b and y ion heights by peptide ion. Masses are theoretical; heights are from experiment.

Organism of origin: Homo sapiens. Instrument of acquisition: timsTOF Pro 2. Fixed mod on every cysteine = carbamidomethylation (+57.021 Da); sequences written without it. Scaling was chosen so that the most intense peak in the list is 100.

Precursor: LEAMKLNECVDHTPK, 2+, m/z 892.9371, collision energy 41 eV
MZ 314.171 INT 63 b3
MZ 345.213 INT 58 y3
MZ 445.212 INT 88 b4
MZ 482.272 INT 26 y4
MZ 573.307 INT 33 b5
MZ 597.299 INT 100 y5
MZ 686.391 INT 23 b6
MZ 696.367 INT 11 y6
MZ 800.433 INT 65 b7
MZ 856.398 INT 57 y7
MZ 985.441 INT 29 y8
MZ 1089.507 INT 51 b9
MZ 1099.484 INT 12 y9
MZ 1188.575 INT 58 b10
MZ 1212.568 INT 53 y10
MZ 1303.602 INT 26 b11
MZ 1340.663 INT 22 y11
MZ 1440.661 INT 45 b12
MZ 1471.703 INT 11 y12
MZ 1541.709 INT 24 b13
MZ 1542.740 INT 12 y13

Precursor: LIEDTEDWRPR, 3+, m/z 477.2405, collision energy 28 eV
MZ 272.172 INT 28 y2
MZ 307.680 INT 33 y4^2
MZ 365.193 INT 18 y5^2
MZ 429.714 INT 30 y6^2
MZ 480.238 INT 100 y7^2
MZ 537.752 INT 48 y8^2
MZ 602.273 INT 78 y9^2
MZ 614.352 INT 6 y4
MZ 658.815 INT 32 y10^2
MZ 729.379 INT 41 y5

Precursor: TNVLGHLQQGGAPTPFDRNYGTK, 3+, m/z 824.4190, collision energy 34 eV
MZ 248.160 INT 31 y2
MZ 315.166 INT 83 b3
MZ 428.250 INT 38 b4
MZ 549.272 INT 73 y9^2
MZ 582.288 INT 89 y5
MZ 648.323 INT 42 y11^2
MZ 687.860 INT 42 b14^2
MZ 735.415 INT 15 b7
MZ 738.389 INT 34 y6
MZ 863.473 INT 70 b8
MZ 868.921 INT 96 y16^2
MZ 925.463 INT 38 y17^2
MZ 993.993 INT 90 y18^2
MZ 1000.485 INT 15 y8
MZ 1002.506 INT 17 b19^2
MZ 1022.503 INT 70 y19^2
MZ 1079.045 INT 100 y20^2
MZ 1097.537 INT 82 y9
MZ 1163.072 INT 31 b22^2
MZ 1176.612 INT 14 b12
MZ 1295.638 INT 34 y11

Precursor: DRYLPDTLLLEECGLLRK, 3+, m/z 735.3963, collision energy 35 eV
MZ 373.721 INT 91 y6^2
MZ 416.298 INT 28 y3
MZ 431.209 INT 12 b7^2
MZ 438.242 INT 54 y7^2
MZ 487.751 INT 83 b8^2
MZ 544.293 INT 67 b9^2
MZ 548.283 INT 75 b4
MZ 559.305 INT 49 y9^2
MZ 586.404 INT 26 y5
MZ 615.847 INT 12 y10^2
MZ 746.434 INT 64 y6
MZ 760.362 INT 49 b6
MZ 861.410 INT 100 b7
MZ 875.477 INT 38 y7
MZ 974.494 INT 42 b8
MZ 1004.519 INT 47 y8
MZ 1087.578 INT 65 b9
MZ 1117.603 INT 32 y9
MZ 1230.688 INT 86 y10
MZ 1329.705 INT 28 b11
MZ 1458.747 INT 16 b12

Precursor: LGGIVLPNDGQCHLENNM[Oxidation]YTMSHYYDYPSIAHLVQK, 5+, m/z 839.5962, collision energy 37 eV
MZ 228.134 INT 59 b3
MZ 341.218 INT 100 b4
MZ 374.240 INT 22 y3
MZ 404.756 INT 69 y7^2
MZ 440.287 INT 76 b5
MZ 487.324 INT 31 y4
MZ 496.798 INT 86 y9^2
MZ 553.371 INT 43 b6
MZ 578.330 INT 50 y10^2
MZ 624.383 INT 72 y5
MZ 695.420 INT 19 y6
MZ 798.906 INT 34 y13^2
MZ 808.504 INT 31 y7
MZ 895.536 INT 11 y8
MZ 976.472 INT 63 y16^2
MZ 992.589 INT 44 y9
MZ 1026.996 INT 53 y17^2
MZ 1155.652 INT 19 y10
MZ 1182.045 INT 10 y19^2
MZ 1187.535 INT 29 b21^2
MZ 1231.051 INT 9 b22^2
MZ 1239.067 INT 40 y20^2
MZ 1270.679 INT 23 y11
MZ 1296.088 INT 10 y21^2
MZ 1360.610 INT 27 y22^2
MZ 1417.152 INT 21 y23^2

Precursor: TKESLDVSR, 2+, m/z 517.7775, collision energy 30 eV
MZ 230.150 INT 35 b2
MZ 361.219 INT 74 y3
MZ 476.246 INT 12 y4
MZ 559.309 INT 43 b5
MZ 589.330 INT 24 y5
MZ 676.362 INT 61 y6
MZ 805.405 INT 100 y7

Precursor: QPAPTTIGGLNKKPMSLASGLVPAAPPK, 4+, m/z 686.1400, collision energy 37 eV
MZ 244.166 INT 56 y2
MZ 341.218 INT 47 y3
MZ 580.345 INT 96 y6
MZ 679.414 INT 100 y7
MZ 936.515 INT 13 b10
MZ 936.551 INT 53 y10

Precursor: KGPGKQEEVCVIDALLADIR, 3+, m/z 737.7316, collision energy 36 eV
MZ 288.203 INT 54 y2
MZ 468.293 INT 54 b5
MZ 474.267 INT 44 y4
MZ 477.256 INT 66 b9^2
MZ 500.295 INT 64 y9^2
MZ 557.271 INT 100 b10^2
MZ 587.351 INT 59 y5
MZ 596.352 INT 10 b6
MZ 606.806 INT 59 b11^2
MZ 663.348 INT 14 b12^2
MZ 700.435 INT 51 y6
MZ 720.861 INT 23 b13^2
MZ 725.394 INT 45 b7
MZ 756.380 INT 65 b14^2
MZ 771.472 INT 23 y7
MZ 808.422 INT 53 y14^2
MZ 854.437 INT 45 b8
MZ 886.499 INT 62 y8
MZ 936.498 INT 87 y16^2
MZ 953.505 INT 39 b9
MZ 999.583 INT 63 y9
MZ 1098.652 INT 41 y10
MZ 1113.536 INT 32 b10
MZ 1212.604 INT 11 b11
MZ 1258.682 INT 11 y11

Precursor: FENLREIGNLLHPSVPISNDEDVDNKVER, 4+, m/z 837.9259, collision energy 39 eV
MZ 323.188 INT 23 y5^2
MZ 380.701 INT 82 y6^2
MZ 403.230 INT 13 y3
MZ 537.272 INT 63 b9^2
MZ 593.814 INT 44 b10^2
MZ 609.784 INT 94 y10^2
MZ 645.368 INT 57 y5
MZ 660.346 INT 61 b5
MZ 710.321 INT 91 y12^2
MZ 718.886 INT 85 b12^2
MZ 760.395 INT 24 y6
MZ 815.389 INT 68 y14^2
MZ 859.463 INT 25 y7
MZ 860.462 INT 13 b15^2
MZ 908.440 INT 100 y16^2
MZ 956.966 INT 45 y17^2
MZ 965.531 INT 14 b17^2
MZ 1025.495 INT 12 y18^2
MZ 1123.582 INT 60 b20^2
MZ 1186.621 INT 25 b10
MZ 1245.617 INT 12 b22^2
MZ 1299.706 INT 59 b11
MZ 1352.664 INT 26 b24^2
MZ 1419.635 INT 28 y12

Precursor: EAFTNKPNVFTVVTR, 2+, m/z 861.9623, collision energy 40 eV
MZ 201.087 INT 34 b2
MZ 276.167 INT 37 y2
MZ 348.155 INT 14 b3
MZ 375.235 INT 34 y3
MZ 449.203 INT 32 b4
MZ 474.303 INT 22 y4
MZ 563.246 INT 6 b5
MZ 575.351 INT 17 y5
MZ 691.341 INT 6 b6
MZ 722.420 INT 33 y6
MZ 788.394 INT 36 b7
MZ 935.531 INT 29 y8
MZ 1032.584 INT 100 y9
MZ 1148.573 INT 17 b10
MZ 1160.679 INT 12 y10
MZ 1274.722 INT 8 y11
MZ 1348.690 INT 22 b12
MZ 1375.769 INT 30 y12
MZ 1522.838 INT 29 y13
MZ 1548.806 INT 6 b14

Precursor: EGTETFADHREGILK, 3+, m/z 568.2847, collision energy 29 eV
MZ 260.197 INT 21 y2
MZ 288.119 INT 21 b3
MZ 426.756 INT 100 y7^2
MZ 430.302 INT 23 y4
MZ 484.270 INT 22 y8^2
MZ 518.209 INT 21 b5
MZ 519.788 INT 30 y9^2
MZ 559.345 INT 38 y5
MZ 593.322 INT 74 y10^2
MZ 643.846 INT 34 y11^2
MZ 708.367 INT 24 y12^2
MZ 715.446 INT 19 y6
MZ 758.891 INT 25 y13^2
MZ 778.871 INT 11 b14^2
MZ 787.402 INT 17 y14^2
MZ 852.505 INT 12 y7
MZ 967.532 INT 17 y8
MZ 1038.569 INT 12 y9

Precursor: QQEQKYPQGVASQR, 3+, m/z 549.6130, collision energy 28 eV
MZ 386.167 INT 16 b3
MZ 390.210 INT 42 y3
MZ 403.196 INT 16 b6^2
MZ 421.728 INT 100 y8^2
MZ 461.247 INT 41 y4
MZ 503.259 INT 30 y9^2
MZ 514.226 INT 4 b4
MZ 560.315 INT 29 y5
MZ 567.307 INT 36 y10^2
MZ 617.337 INT 26 y6
MZ 629.315 INT 10 b11^2
MZ 631.336 INT 20 y11^2
MZ 745.395 INT 26 y7
MZ 805.384 INT 11 b6
MZ 842.448 INT 22 y8
MZ 1005.511 INT 5 y9